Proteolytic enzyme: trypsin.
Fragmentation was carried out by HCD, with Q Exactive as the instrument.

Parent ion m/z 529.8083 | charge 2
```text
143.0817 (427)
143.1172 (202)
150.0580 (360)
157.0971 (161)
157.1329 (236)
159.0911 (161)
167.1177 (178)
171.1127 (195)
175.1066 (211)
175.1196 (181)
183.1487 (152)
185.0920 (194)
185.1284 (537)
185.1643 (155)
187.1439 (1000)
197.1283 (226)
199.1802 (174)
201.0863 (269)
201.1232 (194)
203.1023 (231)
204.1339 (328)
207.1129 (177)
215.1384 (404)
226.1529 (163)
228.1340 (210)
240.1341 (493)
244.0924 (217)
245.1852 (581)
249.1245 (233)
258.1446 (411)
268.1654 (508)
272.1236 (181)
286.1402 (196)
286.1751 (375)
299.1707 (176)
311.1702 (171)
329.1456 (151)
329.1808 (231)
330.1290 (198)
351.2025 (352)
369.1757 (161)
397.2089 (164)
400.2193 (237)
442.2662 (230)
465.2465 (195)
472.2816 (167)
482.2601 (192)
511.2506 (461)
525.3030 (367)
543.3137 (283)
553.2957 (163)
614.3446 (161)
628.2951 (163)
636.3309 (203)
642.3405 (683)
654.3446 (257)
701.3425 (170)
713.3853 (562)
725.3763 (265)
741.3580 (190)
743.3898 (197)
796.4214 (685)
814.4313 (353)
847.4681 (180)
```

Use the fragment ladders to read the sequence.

Precursor (2+) at m/z 529.8083: neutral mass 1057.602 Da.

b ions in order from the N-terminus, measured from a proton (1.007):
b2 143.0817: +142.0744 = a gap consistent with A + A
b3 272.1236: +129.0419 = E
b4 400.2193: +128.0957 = K
b6 642.3405: +242.1212 = a gap that may be E + L/I, or K + N, or N + Q (this step gives no order)
b7 713.3853: +71.0448 = A
b8 814.4313: +101.0460 = T
Beyond the last b ion, up to the whole peptide (MH+, less water): 226.17 = a gap consistent with L/I + L/I

Sequence with mass gaps: {142.0744}EK{242.1212}AT{226.17}.

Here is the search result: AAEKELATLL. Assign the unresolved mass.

Gap 142.0744 -> AA (142.074)
Gap 242.1212 -> EL (242.127)
Gap 226.17 -> LL (226.168)
The whole peptide comes to 1057.602 Da, against 1057.602 measured.

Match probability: 99%
Peak identities: b2 (143.0817) | y2 (245.1852) | int(LAT-H2O) (268.1654) | b3 (272.1236) | int(LAT) (286.1751) | int(AEK-H2O) (311.1702) | int(AEK) (329.1808) | b4 (400.2193) | int(KELA) (442.2662) | b5-H2O (511.2506) | b6 (642.3405) | b7 (713.3853) | b8-H2O (796.4214) | b8 (814.4313)